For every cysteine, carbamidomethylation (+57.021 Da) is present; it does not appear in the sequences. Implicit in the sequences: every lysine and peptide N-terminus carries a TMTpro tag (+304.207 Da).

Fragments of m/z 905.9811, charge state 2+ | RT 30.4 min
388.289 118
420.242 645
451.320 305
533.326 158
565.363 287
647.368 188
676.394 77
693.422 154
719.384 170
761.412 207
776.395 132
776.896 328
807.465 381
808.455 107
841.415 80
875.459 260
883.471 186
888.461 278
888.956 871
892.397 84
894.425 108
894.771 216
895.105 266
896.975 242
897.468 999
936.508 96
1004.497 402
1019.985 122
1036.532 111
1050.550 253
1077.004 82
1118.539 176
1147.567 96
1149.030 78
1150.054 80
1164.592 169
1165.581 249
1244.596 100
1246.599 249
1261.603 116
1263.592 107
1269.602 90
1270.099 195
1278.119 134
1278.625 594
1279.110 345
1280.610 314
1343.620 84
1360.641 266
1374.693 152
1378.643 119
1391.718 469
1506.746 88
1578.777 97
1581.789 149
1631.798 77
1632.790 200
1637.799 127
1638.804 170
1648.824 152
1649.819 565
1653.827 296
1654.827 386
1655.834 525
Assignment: DINNNENQNK
ID confidence: secure, 99%
PTMs: only the fixed ones
Precursor mass error: +0.6 ppm
Intensity explained: 43%
Bonds covered: 9 of 9
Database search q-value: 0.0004
Species: Plasmodium falciparum
Neutral mass: 1809.948 Da
Assigned peaks: 451.32 [y1+], 565.36 [y2+], 693.42 [y3+], 807.47 [y4+], 936.51 [y5+], 1050.55 [y6+], 1164.59 [y7+], 1391.72 [y9+], 420.24 [b1+], 533.33 [b2+], 647.37 [b3+], 761.41 [b4+], 875.46 [b5+], 1004.50 [b6+], 1118.54 [b7+], 1246.60 [b8+], 1360.64 [b9+], 676.39 [y3-NH3+], 1147.57 [y7-NH3+], 1261.60 [y8-NH3+], 1374.69 [y9-NH3+], 1343.62 [b9-NH3+], 896.98 [prec-H2O++], 897.47 [prec-NH3++]

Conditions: In terms of species, the sample is from Plasmodium falciparum 3D7. The proteins had been digested by trypsin. How were the spectra acquired? On Orbitrap Eclipse, using CID.